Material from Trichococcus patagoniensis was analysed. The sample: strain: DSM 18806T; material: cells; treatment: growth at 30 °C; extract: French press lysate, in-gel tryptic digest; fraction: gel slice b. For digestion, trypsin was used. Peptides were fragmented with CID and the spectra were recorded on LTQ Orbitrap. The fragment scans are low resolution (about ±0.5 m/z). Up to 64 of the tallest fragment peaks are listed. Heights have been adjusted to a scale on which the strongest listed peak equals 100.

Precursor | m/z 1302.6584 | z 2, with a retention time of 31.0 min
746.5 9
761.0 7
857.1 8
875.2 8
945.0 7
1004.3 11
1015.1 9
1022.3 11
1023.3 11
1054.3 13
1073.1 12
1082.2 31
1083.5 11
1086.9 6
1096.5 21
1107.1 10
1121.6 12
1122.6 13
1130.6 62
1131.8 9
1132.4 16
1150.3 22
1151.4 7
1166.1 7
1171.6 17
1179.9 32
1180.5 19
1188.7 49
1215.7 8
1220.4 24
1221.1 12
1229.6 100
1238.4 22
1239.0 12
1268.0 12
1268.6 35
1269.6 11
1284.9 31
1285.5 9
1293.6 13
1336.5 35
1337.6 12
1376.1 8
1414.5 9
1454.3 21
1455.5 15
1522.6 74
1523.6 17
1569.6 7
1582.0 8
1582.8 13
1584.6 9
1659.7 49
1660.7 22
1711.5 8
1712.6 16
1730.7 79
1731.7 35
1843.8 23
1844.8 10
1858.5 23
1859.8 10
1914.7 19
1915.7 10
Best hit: VELAYNAIAHGEGEKFESAQDVVK, confident
Modifications: none
Calculated mass: 2603.2867 Da
Error: +5.9 ppm
Explained intensity: 76%
Bond coverage: 17 of 23
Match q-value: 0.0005
Taxon: Trichococcus patagoniensis
Residues whose order the peaks leave open: V1-E2, L3-A4, G11-E12, G13-E14, S18-Q20
Identified fragments: 746.5 = y7 | 761.0 = b7 | 875.2 = y8 | 945.0 = b9 | 1004.3 = y9-H2O | 1015.1 = y19^2 | 1022.3 = y9 | 1054.3 = a10 | 1073.1 = b20^2 | 1082.2 = b10 | 1096.5 = y20^2 | 1121.6 = b11-H2O or b21-H2O^2 | 1130.6 = b21^2 | 1132.4 = y10-H2O or y21^2 | 1150.3 = y10 | 1151.4 = y10 M+1 | 1179.9 = b22^2 | 1188.7 = y22^2 | 1229.6 = b23^2 | 1268.6 = b12 | 1269.6 = b12 M+1 | 1293.6 = precursor-H2O^2 | 1336.5 = y12 | 1337.6 = y12 M+1 | 1454.3 = b14 | 1455.5 = b14 M+1 | 1522.6 = y14 | 1523.6 = y14 M+1 | 1582.8 = b15 | 1659.7 = y15 | 1660.7 = y15 M+1 | 1712.6 = b16-NH3 or y16-H2O | 1730.7 = y16 | 1731.7 = y16 M+1 | 1843.8 = y17 | 1844.8 = y17 M+1 | 1858.5 = b17 | 1914.7 = y18 | 1915.7 = y18 M+1